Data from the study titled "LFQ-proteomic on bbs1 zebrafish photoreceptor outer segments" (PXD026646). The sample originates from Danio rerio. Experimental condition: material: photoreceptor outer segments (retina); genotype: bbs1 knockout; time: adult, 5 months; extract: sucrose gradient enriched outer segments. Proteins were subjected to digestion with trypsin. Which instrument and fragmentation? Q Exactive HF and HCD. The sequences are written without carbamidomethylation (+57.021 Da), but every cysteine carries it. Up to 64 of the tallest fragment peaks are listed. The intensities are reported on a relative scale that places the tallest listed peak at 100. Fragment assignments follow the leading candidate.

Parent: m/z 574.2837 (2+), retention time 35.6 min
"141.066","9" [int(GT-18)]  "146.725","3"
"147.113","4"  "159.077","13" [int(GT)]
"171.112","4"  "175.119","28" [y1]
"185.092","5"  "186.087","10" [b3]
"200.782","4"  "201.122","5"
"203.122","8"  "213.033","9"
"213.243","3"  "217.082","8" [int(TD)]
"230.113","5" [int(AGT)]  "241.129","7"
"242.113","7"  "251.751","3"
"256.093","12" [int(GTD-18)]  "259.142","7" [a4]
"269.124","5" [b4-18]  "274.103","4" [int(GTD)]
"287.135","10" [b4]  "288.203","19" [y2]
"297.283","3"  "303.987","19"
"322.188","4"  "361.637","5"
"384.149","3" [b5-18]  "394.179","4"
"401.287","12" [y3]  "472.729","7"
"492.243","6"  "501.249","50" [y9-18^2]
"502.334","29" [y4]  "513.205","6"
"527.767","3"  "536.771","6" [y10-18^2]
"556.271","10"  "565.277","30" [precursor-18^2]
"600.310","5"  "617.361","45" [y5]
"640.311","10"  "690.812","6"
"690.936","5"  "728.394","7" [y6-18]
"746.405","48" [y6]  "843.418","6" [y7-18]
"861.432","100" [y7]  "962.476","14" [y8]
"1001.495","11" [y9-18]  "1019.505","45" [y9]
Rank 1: GAGTDEDTLIR
How sure: 99%
Formula: C46H78N14O20 | Mass error: +1.0 ppm | Share of listed intensity explained: 78% | Source protein: Annexin (anxa13, Q6PHG3) | Order not fixed by the main ion series: G1-A2